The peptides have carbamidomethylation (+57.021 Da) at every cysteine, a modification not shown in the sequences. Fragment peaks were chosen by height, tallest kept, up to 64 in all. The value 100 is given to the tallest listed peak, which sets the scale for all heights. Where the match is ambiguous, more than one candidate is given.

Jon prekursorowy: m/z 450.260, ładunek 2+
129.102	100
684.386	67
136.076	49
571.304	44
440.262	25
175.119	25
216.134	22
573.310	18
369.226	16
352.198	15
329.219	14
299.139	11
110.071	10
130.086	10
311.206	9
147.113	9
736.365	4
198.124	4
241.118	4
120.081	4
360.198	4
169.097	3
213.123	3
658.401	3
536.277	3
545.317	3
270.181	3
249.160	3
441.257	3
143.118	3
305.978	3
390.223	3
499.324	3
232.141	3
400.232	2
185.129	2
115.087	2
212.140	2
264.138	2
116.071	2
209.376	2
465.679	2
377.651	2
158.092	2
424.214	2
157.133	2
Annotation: 175.119 y1 +R, 369.226 y3 +PP, 440.262 y4 +A, 571.304 y5 +M, 684.386 y6 +L, 216.134 b2 +SK, 329.219 b3 +L, 158.092 y1-17, 352.198 y3-17, 198.124 b2-18, 311.206 b3-18, 441.257 parent-18^2+, 169.097 internal AP
Proposed sequence: SKLMAPPR (99%)
Modifications: none; Theoretical neutral mass: 898.5059 Da; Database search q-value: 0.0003; Precursor neutral mass: 898.505 Da; Stretches of unproven order: S1-K2

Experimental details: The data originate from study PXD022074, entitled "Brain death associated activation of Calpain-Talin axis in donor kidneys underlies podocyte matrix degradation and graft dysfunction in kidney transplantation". Sampled organism(s): Homo sapiens. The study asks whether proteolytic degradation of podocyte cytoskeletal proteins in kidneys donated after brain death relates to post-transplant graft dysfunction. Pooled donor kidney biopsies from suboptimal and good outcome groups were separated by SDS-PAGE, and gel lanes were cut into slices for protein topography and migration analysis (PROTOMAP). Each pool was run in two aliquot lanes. Protease for the digest: trypsin. Analysis was carried out on Q Exactive HF.